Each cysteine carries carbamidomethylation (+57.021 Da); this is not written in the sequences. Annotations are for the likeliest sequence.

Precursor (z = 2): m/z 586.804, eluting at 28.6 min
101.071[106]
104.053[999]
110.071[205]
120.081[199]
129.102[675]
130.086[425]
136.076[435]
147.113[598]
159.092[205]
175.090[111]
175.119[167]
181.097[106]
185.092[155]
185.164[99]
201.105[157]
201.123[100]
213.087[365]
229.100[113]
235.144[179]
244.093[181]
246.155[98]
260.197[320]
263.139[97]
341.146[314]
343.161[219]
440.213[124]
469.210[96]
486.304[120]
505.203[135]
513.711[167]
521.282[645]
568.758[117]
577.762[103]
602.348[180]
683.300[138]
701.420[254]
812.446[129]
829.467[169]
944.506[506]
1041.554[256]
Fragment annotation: immonium M at 104.05, y1-H2O at 129.10, y9 2+ at 521.28, y1 at 147.11, y8 at 944.51, y1-NH3 at 130.09, int(PD) at 213.09, y2 at 260.20, int(PDQ) at 341.15, y9 at 1041.55, y6 at 701.42, int(DQV) at 343.16, int(DQ) at 244.09, y5 at 602.35, y7 at 829.47, a2 at 201.11, int(PD-CO) at 185.09, int(PDQVNE) at 683.30, y7-NH3 at 812.45, int(PDQV) at 440.21, b2 at 229.10, immonium Q at 101.07
Peptide: MPDQVNEVLK
ID confidence: 99%
Calculated mass: 1171.5907 Da; Bond coverage: 7 of 9; Taxon: Salmo salar; Order not fixed by the main ion series: N6-V8

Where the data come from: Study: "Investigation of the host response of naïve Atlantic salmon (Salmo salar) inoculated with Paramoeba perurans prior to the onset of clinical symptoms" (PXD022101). Organism: Salmo salar. Experimental condition: material: blood serum. Protein digestion was performed with trypsin. Spectra were acquired by HCD fragmentation; the instrument was Q Exactive.